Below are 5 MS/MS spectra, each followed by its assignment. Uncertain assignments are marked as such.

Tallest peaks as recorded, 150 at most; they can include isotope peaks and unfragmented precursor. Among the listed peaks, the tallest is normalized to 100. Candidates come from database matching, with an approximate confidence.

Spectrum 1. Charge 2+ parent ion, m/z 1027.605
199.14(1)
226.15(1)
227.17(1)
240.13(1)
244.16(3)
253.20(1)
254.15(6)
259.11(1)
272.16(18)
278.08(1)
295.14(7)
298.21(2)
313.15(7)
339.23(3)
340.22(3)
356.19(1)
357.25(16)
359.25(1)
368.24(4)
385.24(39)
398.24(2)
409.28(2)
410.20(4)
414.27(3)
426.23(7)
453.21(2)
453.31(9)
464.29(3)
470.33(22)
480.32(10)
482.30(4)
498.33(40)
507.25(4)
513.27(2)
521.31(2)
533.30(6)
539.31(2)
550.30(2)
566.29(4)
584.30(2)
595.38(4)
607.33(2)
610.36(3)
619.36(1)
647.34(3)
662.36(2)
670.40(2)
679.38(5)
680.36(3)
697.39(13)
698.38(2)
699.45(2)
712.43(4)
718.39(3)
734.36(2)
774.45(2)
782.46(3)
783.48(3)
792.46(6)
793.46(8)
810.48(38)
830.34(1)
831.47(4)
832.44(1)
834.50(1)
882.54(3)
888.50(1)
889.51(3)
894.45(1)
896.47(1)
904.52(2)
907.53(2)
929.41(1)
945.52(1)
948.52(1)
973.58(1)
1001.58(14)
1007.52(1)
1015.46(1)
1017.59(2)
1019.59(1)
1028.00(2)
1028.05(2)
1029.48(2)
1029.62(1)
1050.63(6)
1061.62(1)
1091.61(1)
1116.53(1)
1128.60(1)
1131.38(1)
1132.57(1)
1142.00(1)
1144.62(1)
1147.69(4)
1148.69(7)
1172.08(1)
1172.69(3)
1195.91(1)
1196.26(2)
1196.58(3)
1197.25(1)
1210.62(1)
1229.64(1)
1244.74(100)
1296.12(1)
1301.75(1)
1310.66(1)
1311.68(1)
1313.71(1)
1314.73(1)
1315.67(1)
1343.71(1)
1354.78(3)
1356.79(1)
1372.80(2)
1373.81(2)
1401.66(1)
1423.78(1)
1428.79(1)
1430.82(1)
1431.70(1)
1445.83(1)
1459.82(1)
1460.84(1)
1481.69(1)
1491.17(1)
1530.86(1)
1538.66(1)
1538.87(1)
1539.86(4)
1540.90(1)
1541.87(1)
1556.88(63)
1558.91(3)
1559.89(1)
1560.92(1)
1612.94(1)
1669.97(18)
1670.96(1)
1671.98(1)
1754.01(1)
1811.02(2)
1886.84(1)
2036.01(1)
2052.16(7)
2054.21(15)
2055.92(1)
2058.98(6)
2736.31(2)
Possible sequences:
  LSALLPSQPPPAAVNALGLPK (99%)
Protein: Palladin (PALLD, Q8WX93)
Protein positions: 854-874
Peptide ends: one end was not made by the enzyme
Annotation:
244.16	y2 +PK
357.25	y3 +L
414.27	y4 +G
712.43	y7 +NAL
882.54	y9 +AV
1050.63	y11 +PA
1147.69	y12 +P
1244.74	y13 +P
1372.80	y14 +Q
1459.82	y15 +S
1556.88	y16 +P
1669.97	y17 +L
272.16	b3 +LSA
385.24	b4 +L
498.33	b5 +L
595.38	b6 +P
810.48	b8 +SQ
907.53	b9 +P
1172.69	b12 +PPA
1811.02	b19
226.15	y2-H2O
340.22	y3-NH3
1538.87	y16-H2O
1539.86	y16-NH3
254.15	b3-H2O
480.32	b5-H2O
792.46	b8-H2O
793.46	b8-NH3
889.51	b9-H2O
470.33	a5
2054.21	precursor
227.17	internal LL
240.13	internal PAA
295.14	internal PSQ-H2O
313.15	internal PSQ
398.24	internal VNAL
410.20	internal PSQP
426.23	internal LPSQ
550.30	internal PPAAVN
1373.81	y14 iso1
1670.96	y17 iso1

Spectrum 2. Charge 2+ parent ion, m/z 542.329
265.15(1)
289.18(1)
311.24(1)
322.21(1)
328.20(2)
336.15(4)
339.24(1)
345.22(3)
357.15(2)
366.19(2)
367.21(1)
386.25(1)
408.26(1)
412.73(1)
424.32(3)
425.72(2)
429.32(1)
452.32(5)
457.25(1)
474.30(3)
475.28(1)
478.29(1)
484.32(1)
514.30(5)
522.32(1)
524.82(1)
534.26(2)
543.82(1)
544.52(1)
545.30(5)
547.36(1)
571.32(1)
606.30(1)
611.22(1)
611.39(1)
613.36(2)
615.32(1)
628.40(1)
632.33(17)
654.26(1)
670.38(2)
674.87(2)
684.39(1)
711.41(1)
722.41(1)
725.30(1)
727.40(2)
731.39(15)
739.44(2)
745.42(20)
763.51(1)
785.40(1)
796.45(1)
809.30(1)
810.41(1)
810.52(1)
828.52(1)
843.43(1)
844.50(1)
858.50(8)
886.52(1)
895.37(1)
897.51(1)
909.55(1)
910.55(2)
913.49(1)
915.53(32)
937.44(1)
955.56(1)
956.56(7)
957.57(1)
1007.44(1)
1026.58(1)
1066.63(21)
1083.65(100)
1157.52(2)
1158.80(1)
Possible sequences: unknown

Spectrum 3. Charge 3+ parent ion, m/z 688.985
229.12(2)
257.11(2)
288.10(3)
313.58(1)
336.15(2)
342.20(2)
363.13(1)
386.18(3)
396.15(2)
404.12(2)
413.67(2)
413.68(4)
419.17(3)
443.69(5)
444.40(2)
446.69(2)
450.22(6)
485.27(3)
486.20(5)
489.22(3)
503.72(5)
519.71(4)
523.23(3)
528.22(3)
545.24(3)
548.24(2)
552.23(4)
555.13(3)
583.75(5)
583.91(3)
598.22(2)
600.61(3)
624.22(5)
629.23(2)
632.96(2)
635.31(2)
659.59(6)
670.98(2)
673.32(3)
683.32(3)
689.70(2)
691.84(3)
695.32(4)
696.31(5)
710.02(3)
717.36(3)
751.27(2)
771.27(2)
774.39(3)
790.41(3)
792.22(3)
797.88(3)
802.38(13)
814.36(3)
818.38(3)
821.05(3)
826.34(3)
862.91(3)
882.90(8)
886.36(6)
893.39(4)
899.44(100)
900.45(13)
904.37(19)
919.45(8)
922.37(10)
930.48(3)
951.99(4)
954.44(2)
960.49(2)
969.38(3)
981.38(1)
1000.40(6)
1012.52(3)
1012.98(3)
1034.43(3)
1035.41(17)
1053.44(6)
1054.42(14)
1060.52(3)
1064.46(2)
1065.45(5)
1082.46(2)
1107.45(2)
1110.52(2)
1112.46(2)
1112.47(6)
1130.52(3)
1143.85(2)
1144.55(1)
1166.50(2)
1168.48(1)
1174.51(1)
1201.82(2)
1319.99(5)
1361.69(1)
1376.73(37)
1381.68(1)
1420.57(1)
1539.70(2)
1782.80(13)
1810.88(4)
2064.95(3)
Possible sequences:
  DINEC[Carbamidomethyl]K[Hex]MIPSLC[Carbamidomethyl]THGK (40%)
Annotation:
802.38	y7
899.44	y8 +P
450.22	y8++
1012.52	y9 +I
717.36	y11++ +K[Hex]M
229.12	b2 +DI
922.37	b6
1053.44	b7 +M
1166.50	b8 +I
583.75	b8++
904.37	b6-H2O
1035.41	b7-H2O
683.32	precursor-NH3+++
404.12	internal NEC[Carbamidomethyl]
696.31	internal PSLC[Carbamidomethyl]TH
900.45	y8 iso1

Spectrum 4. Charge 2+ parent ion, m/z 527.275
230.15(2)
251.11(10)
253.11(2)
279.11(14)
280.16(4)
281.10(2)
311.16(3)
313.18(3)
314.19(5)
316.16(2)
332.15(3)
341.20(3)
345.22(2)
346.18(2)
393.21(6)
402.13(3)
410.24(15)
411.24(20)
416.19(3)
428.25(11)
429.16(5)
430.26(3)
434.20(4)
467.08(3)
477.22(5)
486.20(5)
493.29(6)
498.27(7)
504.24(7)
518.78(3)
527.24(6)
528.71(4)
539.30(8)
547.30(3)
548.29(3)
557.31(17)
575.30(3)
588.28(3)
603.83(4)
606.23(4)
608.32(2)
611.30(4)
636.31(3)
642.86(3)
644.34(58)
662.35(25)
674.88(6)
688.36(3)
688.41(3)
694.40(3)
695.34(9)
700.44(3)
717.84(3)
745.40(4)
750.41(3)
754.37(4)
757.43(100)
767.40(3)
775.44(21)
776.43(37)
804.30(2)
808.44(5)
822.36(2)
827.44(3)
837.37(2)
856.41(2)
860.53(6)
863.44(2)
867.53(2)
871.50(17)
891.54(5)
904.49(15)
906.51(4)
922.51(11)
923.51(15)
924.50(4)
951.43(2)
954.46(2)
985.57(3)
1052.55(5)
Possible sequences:
  MFLSFPTT[Dehydrated]K (50%)
  MFLSFPT[Dehydrated]TK (20%)
The peaks do not settle the modification site.
Annotation (top candidate):
230.15	y2 +T[Dehydrated]K
428.25	y4 +PT
662.35	y6 +SF
775.44	y7 +L
922.51	y8 +F
279.11	b2 +MF
313.18	y3-H2O
410.24	y4-H2O
557.31	y5-H2O
644.34	y6-H2O
757.43	y7-H2O
904.49	y8-H2O
346.18	internal FPT

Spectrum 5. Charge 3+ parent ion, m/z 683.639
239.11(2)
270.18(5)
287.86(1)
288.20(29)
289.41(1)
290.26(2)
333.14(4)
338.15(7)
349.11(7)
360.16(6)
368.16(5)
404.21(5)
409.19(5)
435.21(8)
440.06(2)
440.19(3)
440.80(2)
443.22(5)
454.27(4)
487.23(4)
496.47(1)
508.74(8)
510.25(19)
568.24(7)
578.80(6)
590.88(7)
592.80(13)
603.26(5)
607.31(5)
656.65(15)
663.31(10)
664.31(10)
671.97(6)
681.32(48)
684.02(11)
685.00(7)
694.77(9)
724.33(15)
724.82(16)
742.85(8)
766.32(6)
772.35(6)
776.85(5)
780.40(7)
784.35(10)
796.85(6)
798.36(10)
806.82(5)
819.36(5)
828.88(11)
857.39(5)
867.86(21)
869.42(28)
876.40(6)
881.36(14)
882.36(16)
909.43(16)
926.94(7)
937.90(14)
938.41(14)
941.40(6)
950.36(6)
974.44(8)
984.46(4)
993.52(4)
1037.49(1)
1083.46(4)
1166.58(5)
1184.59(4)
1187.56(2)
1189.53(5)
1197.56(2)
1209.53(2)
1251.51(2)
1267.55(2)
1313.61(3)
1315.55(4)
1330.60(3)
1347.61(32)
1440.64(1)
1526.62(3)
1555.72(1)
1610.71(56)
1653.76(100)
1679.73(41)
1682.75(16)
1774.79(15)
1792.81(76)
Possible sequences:
  THEAEIVEGENHTYC[Trioxidation]IR (85%)
Protein: Filamin-A (FLNA, P21333)
Protein positions: 2185-2201
Annotation:
288.20	y2 +IR
1083.46	y8
974.44	y16++
239.11	b2 +TH
368.16	b3 +E
568.24	b5 +AE
681.32	b6 +I
780.40	b7 +V
909.43	b8 +E
1209.53	b11 +GEN
724.33	b13++ +HT
1610.71	b14 +Y
881.36	b15++ +C[Trioxidation]
937.90	b16++ +I
1251.51	y10-H2O
1792.81	y15-H2O
663.31	b6-H2O
796.85	b14-H2O++
338.15	internal HEA

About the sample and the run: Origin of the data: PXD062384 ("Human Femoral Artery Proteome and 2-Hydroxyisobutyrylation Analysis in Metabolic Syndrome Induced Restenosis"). Species of origin: Homo sapiens. The study examines how metabolic syndrome relates to restenosis after stenting in peripheral arterial disease, profiling the proteome and lysine 2-hydroxyisobutyrylation (Khib) in human femoral artery tissue. Whole-proteome and Khib-modified peptide analyses were performed on restenotic vessels from patients with and without metabolic syndrome. Digestion of the proteins employed trypsin. MS instrument: timsTOF Pro. Peaks come from MaxQuant's processed lists, in which most multiply charged fragments are given as 1+.